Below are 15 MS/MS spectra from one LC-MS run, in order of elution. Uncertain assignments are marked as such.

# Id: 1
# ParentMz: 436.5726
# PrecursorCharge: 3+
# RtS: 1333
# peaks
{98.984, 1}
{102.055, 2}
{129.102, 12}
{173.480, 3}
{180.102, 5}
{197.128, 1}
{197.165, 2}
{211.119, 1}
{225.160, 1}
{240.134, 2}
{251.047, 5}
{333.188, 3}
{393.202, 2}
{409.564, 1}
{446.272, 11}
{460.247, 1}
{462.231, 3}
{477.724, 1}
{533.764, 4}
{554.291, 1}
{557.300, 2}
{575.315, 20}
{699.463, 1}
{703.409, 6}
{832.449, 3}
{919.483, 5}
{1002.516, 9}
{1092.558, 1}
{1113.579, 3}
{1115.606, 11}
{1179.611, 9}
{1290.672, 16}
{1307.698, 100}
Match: KLM(ox)SEKEARSI
Certainty: very high
Mass error: +3.4 ppm
Matched intensity: 74%
Measured neutral mass: 1306.696 Da
Order not shown by the fragments: A8-I11
Identified fragments: 446.272 [y4], 575.315 [y5], 703.409 [y6], 832.449 [y7], 919.483 [y8], 460.247 [y8++], 533.764 [y9++], 1179.611 [y10], 557.300 [y5-H2O], 1002.516 [y9-CH4SO], 1115.606 [y10-CH4SO], 225.160 [b2-NH3], 1307.698 [prec], 102.055 [imm(E)]

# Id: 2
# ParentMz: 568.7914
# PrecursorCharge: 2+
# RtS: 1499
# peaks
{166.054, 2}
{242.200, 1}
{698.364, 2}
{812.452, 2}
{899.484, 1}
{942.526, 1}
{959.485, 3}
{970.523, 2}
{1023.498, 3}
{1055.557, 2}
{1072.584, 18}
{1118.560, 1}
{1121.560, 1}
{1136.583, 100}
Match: none found
Measured neutral mass: 1135.568 Da

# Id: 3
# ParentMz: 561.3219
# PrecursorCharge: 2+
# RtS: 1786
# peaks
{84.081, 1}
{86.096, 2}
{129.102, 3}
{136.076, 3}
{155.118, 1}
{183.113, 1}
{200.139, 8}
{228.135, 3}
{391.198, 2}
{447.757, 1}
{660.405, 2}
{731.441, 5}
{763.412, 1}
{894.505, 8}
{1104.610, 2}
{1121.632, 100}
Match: NLYAGKNTKI
Certainty: high
Mass error: +4.6 ppm
Matched intensity: 94%
Measured neutral mass: 1120.629 Da
Order not shown by the fragments: N1-L2, G5-I10
Identified fragments: 660.405 [y6], 731.441 [y7], 894.505 [y8], 447.757 [y8++], 228.135 [b2], 391.198 [b3], 200.139 [a2], 1121.632 [prec], 84.081 [imm(K-NH3)], 86.096 [imm(L/I)], 136.076 [imm(Y)]

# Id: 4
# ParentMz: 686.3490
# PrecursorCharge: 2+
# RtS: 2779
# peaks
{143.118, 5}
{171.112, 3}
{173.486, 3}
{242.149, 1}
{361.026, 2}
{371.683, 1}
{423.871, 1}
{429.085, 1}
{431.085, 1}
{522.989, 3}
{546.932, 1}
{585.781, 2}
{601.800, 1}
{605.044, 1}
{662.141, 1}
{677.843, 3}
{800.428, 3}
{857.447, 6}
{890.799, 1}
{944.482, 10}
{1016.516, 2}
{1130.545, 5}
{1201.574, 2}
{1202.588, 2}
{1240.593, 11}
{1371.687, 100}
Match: GLADASGPRDTQAL
Certainty: high
Mass error: +3.2 ppm
Matched intensity: 87%
Measured neutral mass: 1370.683 Da
Order not shown by the fragments: G1-L2, D4-A5, P8-A13
Identified fragments: 800.428 [y7], 857.447 [y8], 944.482 [y9], 1130.545 [y11], 1201.574 [y12], 171.112 [b2], 242.149 [b3], 1240.593 [b13], 143.118 [a2], 677.843 [prec-NH3++], 1371.687 [prec], 1202.588 [y12 isotope]

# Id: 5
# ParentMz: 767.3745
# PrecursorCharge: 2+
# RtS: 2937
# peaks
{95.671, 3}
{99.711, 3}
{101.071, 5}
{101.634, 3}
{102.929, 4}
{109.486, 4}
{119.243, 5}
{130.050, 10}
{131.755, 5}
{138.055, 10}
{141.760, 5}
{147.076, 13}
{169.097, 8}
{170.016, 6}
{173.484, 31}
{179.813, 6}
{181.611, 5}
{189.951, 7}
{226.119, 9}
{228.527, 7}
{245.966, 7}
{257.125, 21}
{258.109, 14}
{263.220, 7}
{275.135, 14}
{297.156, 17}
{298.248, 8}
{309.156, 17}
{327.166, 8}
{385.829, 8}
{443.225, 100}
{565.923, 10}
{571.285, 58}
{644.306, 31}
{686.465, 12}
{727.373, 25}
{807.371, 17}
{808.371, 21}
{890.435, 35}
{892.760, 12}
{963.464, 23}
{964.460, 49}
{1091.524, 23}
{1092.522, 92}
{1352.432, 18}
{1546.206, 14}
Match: AM(ox)PQTVYGVQPAQQ
Certainty: high
Mass error: +3.3 ppm
Matched intensity: 55%
Measured neutral mass: 1532.734 Da
Order not shown by the fragments: A1-V6, G8-V9, P11-A12
Identified fragments: 147.076 [y1], 275.135 [y2], 443.225 [y4], 571.285 [y5], 727.373 [y7], 890.435 [y8], 644.306 [b6], 807.371 [b7], 963.464 [b9], 1091.524 [b10], 130.050 [y1-NH3], 257.125 [y2-H2O], 258.109 [y2-NH3], 169.097 [internal PA], 226.119 [internal PQ], 297.156 [internal QPA], 309.156 [internal PQT-H2O], 327.166 [internal PQT], 101.071 [imm(Q)]

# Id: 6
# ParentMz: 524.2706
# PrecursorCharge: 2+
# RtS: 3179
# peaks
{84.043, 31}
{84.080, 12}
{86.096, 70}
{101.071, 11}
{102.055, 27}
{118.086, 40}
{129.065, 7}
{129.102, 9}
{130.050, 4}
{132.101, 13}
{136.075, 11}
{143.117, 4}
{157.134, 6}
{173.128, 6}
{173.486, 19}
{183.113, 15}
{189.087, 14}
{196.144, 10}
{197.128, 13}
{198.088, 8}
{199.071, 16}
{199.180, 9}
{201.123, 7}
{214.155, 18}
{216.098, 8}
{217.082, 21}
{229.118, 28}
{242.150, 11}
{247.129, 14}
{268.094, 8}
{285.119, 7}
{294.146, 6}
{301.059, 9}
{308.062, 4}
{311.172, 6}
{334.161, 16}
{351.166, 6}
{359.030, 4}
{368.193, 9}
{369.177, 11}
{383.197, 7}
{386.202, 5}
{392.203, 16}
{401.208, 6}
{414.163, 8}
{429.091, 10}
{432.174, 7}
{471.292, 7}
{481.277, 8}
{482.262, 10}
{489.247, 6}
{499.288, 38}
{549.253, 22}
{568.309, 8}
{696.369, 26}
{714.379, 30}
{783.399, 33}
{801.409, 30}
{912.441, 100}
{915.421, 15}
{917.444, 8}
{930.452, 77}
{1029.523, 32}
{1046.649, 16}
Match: QISGLSQSEV
Certainty: very high
Mass error: +2.1 ppm
Matched intensity: 73%
Measured neutral mass: 1046.527 Da
Order not shown by the fragments: Q1-I2, S3-G4, S6-Q7
Identified fragments: 118.086 [y1], 247.129 [y2], 334.161 [y3], 549.253 [y5], 242.150 [b2], 386.202 [b4], 499.288 [b5], 714.379 [b7], 801.409 [b8], 930.452 [b9], 229.118 [y2-H2O], 311.172 [b3-H2O], 368.193 [b4-H2O], 369.177 [b4-NH3], 481.277 [b5-H2O], 482.262 [b5-NH3], 568.309 [b6-H2O], 696.369 [b7-H2O], 783.399 [b8-H2O], 912.441 [b9-H2O], 101.071 [a1], 214.155 [a2], 471.292 [a5], 173.128 [internal IS-CO], 183.113 [internal IS-H2O], 189.087 [internal SE-CO], 198.088 [internal SQ-H2O], 199.071 [internal SE-H2O], 201.123 [internal IS], 216.098 [internal SQ], 217.082 [internal SE], 432.174 [internal SQSE], 84.043 [imm(E-H2O)], 86.096 [imm(L/I)], 102.055 [imm(E)]

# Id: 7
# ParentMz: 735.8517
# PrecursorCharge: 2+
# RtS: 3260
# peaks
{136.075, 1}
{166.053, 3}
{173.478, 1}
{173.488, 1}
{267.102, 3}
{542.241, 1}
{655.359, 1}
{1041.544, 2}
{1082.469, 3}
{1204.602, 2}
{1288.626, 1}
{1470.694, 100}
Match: KLEHFGISEYTM(ox)
Certainty: high
Mass error: +1.9 ppm
Matched intensity: 97%
Measured neutral mass: 1469.689 Da
Order not shown by the fragments: K1-F5, G6-E9
Identified fragments: 166.053 [y1], 267.102 [y2], 655.359 [b5], 1041.544 [b9], 1204.602 [b10], 1082.469 [y9-H2O], 1288.626 [b11-NH3], 1470.694 [prec], 136.075 [imm(Y)]

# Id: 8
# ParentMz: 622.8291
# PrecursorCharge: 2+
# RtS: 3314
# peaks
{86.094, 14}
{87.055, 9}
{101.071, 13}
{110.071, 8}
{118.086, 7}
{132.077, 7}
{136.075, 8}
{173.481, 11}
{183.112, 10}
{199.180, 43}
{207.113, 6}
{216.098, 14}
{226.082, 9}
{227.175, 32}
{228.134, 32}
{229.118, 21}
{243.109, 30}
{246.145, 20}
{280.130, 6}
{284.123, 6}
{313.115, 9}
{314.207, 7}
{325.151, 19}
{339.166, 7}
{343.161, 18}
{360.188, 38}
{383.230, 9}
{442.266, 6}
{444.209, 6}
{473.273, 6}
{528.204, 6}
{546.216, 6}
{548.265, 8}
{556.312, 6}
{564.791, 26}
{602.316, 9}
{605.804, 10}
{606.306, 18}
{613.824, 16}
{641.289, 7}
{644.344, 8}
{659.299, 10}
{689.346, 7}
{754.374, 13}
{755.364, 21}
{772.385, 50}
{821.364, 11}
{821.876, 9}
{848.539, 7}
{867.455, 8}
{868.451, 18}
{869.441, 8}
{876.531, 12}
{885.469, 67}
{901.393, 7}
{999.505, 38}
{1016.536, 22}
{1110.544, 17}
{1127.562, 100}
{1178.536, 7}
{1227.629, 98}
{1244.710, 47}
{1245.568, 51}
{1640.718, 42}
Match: ILSQNSEINQV
Certainty: very high
Mass error: +2.3 ppm
Matched intensity: 54%
Measured neutral mass: 1243.644 Da
Order not shown by the fragments: none
Identified fragments: 118.086 [y1], 246.145 [y2], 360.188 [y3], 473.273 [y4], 602.316 [y5], 689.346 [y6], 227.175 [b2], 314.207 [b3], 442.266 [b4], 556.312 [b5], 772.385 [b7], 885.469 [b8], 999.505 [b9], 1127.562 [b10], 228.134 [y2-H2O], 229.118 [y2-NH3], 343.161 [y3-NH3], 754.374 [b7-H2O], 755.364 [b7-NH3], 867.455 [b8-H2O], 1110.544 [b10-NH3], 199.180 [a2], 613.824 [prec-H2O++], 216.098 [internal SQ], 243.109 [internal QN], 444.209 [internal NSEI], 87.055 [imm(N)], 101.071 [imm(Q)]

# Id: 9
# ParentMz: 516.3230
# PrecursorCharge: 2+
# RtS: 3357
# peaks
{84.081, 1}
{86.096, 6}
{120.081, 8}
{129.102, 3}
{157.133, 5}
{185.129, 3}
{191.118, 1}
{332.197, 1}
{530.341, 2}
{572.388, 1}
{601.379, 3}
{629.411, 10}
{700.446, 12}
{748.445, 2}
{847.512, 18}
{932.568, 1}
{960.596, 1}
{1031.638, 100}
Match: ALFAGGKLRV
Certainty: very high
Mass error: +2.6 ppm
Matched intensity: 93%
Measured neutral mass: 1030.631 Da
Order not shown by the fragments: G6-V10
Identified fragments: 572.388 [y5], 629.411 [y6], 700.446 [y7], 847.512 [y8], 960.596 [y9], 185.129 [b2], 332.197 [b3], 157.133 [a2], 1031.638 [prec], 84.081 [imm(K-NH3)], 86.096 [imm(L/I)], 120.081 [imm(F)]

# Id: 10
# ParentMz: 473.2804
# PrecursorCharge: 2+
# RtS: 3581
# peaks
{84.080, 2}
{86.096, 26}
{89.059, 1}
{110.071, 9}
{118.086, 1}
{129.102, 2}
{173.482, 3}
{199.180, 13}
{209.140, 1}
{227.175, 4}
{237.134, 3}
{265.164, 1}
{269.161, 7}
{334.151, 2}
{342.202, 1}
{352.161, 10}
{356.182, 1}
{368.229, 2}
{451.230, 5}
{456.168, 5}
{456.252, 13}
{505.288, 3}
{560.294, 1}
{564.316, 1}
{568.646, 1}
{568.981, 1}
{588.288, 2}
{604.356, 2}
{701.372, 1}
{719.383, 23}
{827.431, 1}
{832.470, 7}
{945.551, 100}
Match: LIDVHVHL
Certainty: very high
Mass error: +2.0 ppm
Matched intensity: 83%
Measured neutral mass: 944.546 Da
Order not shown by the fragments: H7-L8
Identified fragments: 269.161 [y2], 368.229 [y3], 505.288 [y4], 604.356 [y5], 719.383 [y6], 832.470 [y7], 227.175 [b2], 342.202 [b3], 701.372 [y6-H2O], 199.180 [a2], 945.551 [prec], 352.161 [internal DVH], 451.230 [internal DVHV], 86.096 [imm(L/I)], 110.071 [imm(H)]

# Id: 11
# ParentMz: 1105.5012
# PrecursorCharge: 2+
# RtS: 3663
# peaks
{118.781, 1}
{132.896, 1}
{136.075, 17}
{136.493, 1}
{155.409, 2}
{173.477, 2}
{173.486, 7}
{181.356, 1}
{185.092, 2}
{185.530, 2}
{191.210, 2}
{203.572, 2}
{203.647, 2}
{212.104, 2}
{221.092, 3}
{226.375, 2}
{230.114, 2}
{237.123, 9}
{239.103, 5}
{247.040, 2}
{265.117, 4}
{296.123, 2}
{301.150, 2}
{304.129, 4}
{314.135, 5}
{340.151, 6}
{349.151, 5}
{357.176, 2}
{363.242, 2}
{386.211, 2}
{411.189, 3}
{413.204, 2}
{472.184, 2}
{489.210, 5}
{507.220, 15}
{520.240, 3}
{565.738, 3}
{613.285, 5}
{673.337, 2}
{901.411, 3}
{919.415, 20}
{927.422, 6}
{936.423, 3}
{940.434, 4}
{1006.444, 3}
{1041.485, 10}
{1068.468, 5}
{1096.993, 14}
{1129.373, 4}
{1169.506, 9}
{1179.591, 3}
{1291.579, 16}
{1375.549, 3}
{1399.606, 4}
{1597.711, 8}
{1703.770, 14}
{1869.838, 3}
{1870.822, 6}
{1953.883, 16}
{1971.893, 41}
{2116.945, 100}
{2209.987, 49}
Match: GTYGQPTDVSYTQAQTTATYG
Certainty: high
Mass error: +3.0 ppm
Matched intensity: 84%
Measured neutral mass: 2208.988 Da
Order not shown by the fragments: G1-Q5, P6-V9, Q13-Q15, Y20-G21
Identified fragments: 239.103 [y2], 340.151 [y3], 411.189 [y4], 613.285 [y6], 940.434 [y9], 1041.485 [y10], 1291.579 [y12], 1703.770 [y16], 507.220 [b5], 919.415 [b9], 1006.444 [b10], 1169.506 [b11], 1597.711 [b15], 1870.822 [b18], 1971.893 [b19], 221.092 [y2-H2O], 304.129 [b3-H2O], 489.210 [b5-H2O], 901.411 [b9-H2O], 1953.883 [b19-H2O], 2116.945 [b20-H2O], 1096.993 [prec-NH3++], 2209.987 [prec], 212.104 [internal TQ-H2O], 230.114 [internal TQ], 237.123 [internal TY-CO], 265.117 [internal TY], 296.123 [internal PTD-H2O], 301.150 [internal TQA], 314.135 [internal PTD], 349.151 [internal YGQ], 413.204 [internal PTDV], 136.075 [imm(Y)]

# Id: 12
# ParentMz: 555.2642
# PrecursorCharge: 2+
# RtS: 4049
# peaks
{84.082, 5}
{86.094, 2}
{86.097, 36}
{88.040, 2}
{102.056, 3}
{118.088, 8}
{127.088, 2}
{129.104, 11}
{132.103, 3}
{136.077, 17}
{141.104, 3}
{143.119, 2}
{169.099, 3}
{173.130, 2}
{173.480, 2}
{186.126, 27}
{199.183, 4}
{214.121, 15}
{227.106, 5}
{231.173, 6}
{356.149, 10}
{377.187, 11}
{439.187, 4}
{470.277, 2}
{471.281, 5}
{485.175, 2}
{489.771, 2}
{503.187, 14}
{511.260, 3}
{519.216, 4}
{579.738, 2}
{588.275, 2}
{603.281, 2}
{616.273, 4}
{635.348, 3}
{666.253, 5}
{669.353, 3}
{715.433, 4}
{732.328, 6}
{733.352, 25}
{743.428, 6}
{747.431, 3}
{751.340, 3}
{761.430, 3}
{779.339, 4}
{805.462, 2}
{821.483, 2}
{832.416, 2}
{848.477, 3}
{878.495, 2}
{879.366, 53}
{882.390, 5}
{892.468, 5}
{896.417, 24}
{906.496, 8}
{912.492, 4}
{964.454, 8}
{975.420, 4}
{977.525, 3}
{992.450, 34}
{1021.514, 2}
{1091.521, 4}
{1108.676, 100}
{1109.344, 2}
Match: NVYPEEM(ox)IV
Certainty: very high
Mass error: +2.5 ppm
Matched intensity: 57%
Measured neutral mass: 1108.514 Da
Order not shown by the fragments: N1-V2, P4-E5
Identified fragments: 118.088 [y1], 231.173 [y2], 733.352 [y6], 896.417 [y7], 214.121 [b2], 377.187 [b3], 603.281 [b5], 732.328 [b6], 879.366 [b7], 992.450 [b8], 669.353 [y6-CH4SO], 832.416 [y7-CH4SO], 975.420 [b8-NH3], 186.126 [a2], 964.454 [a8], 227.106 [internal PE], 356.149 [internal PEE], 503.187 [internal PEEM(ox)], 519.216 [internal YPEE], 616.273 [internal PEEM(ox)I], 86.097 [imm(L/I)], 102.056 [imm(E)], 136.077 [imm(Y)]

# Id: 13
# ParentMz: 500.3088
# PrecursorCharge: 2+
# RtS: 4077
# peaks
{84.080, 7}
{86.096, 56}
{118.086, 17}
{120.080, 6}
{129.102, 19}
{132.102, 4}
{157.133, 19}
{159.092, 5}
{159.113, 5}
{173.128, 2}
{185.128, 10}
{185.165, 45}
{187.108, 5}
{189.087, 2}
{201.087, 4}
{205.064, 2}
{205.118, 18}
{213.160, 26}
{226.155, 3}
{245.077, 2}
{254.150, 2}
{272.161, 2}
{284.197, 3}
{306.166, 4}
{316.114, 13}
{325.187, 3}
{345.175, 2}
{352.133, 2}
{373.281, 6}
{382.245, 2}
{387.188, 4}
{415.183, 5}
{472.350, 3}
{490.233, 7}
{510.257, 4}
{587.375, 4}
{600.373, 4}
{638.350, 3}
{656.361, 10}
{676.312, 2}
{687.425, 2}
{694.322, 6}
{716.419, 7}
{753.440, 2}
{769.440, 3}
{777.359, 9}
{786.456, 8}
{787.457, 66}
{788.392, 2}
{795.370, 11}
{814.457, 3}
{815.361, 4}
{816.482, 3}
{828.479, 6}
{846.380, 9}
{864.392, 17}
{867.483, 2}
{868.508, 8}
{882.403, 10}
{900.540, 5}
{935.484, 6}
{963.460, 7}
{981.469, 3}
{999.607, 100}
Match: VIAEDVKLL
Certainty: very high
Mass error: +1.8 ppm
Matched intensity: 57%
Measured neutral mass: 998.603 Da
Order not shown by the fragments: K7-L8
Identified fragments: 132.102 [y1], 373.281 [y3], 472.350 [y4], 587.375 [y5], 716.419 [y6], 787.457 [y7], 900.540 [y8], 213.160 [b2], 284.197 [b3], 868.508 [b8], 769.440 [y7-H2O], 510.257 [b5-H2O], 185.165 [a2], 999.607 [prec], 316.114 [internal AED], 415.183 [internal AEDV], 84.080 [imm(K-NH3)], 86.096 [imm(L/I)]

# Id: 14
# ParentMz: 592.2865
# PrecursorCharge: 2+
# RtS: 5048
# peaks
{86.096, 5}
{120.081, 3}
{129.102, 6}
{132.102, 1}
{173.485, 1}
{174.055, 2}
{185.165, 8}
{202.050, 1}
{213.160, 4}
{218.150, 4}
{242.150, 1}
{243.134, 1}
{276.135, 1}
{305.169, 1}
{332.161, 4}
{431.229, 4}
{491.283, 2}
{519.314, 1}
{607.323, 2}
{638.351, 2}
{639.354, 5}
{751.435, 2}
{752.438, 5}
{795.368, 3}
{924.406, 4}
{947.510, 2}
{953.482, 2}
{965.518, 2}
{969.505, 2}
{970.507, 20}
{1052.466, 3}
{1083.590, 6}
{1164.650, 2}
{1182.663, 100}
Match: FQYADGLEQL
Certainty: high
Mass error: +2.3 ppm
Matched intensity: 11%
Measured neutral mass: 1182.558 Da
Order not shown by the fragments: F1-Q2, Y3-L7
Identified fragments: 132.102 [y1], 276.135 [b2], 795.368 [b7], 924.406 [b8], 1052.466 [b9], 242.150 [y2-H2O], 243.134 [y2-NH3], 86.096 [imm(L/I)], 120.081 [imm(F)]

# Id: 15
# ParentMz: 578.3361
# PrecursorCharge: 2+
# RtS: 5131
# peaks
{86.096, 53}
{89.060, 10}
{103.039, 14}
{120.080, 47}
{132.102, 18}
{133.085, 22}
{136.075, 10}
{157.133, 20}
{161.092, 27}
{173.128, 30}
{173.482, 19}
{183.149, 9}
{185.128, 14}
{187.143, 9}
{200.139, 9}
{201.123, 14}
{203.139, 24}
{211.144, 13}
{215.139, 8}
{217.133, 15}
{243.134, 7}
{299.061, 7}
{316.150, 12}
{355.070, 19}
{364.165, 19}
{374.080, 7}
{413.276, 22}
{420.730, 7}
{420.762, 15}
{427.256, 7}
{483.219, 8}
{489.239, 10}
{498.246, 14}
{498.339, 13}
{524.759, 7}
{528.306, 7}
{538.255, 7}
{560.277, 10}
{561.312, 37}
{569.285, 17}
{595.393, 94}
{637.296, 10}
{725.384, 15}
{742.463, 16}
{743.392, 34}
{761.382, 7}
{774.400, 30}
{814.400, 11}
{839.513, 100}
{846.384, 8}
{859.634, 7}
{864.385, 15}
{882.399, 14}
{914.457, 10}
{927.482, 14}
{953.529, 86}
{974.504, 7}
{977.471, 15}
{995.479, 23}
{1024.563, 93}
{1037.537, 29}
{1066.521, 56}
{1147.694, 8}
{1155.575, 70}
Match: AIIETSQPLAL
Certainty: very high
Mass error: +2.6 ppm
Matched intensity: 28%
Measured neutral mass: 1154.658 Da
Order not shown by the fragments: A1-I2, I3-E4, S6-Q7, P8-L9
Identified fragments: 132.102 [y1], 203.139 [y2], 413.276 [y4], 185.128 [b2], 427.256 [b4], 528.306 [b5], 743.392 [b7], 953.529 [b9], 1024.563 [b10], 725.384 [b7-H2O], 157.133 [a2], 86.096 [imm(L/I)]

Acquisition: The sample analysed here came from Homo sapiens. Experimental condition: run type: fraction series; strain: SK-N-MC expressing HLA-A*02:01; material: cells; health: Ewing sarcoma; treatment: untreated; extract: HLA class I peptides (bb7.2 immunoprecipitation); fraction: 4. Protease treatment was omitted before the peptides were measured. Recorded on Orbitrap Fusion.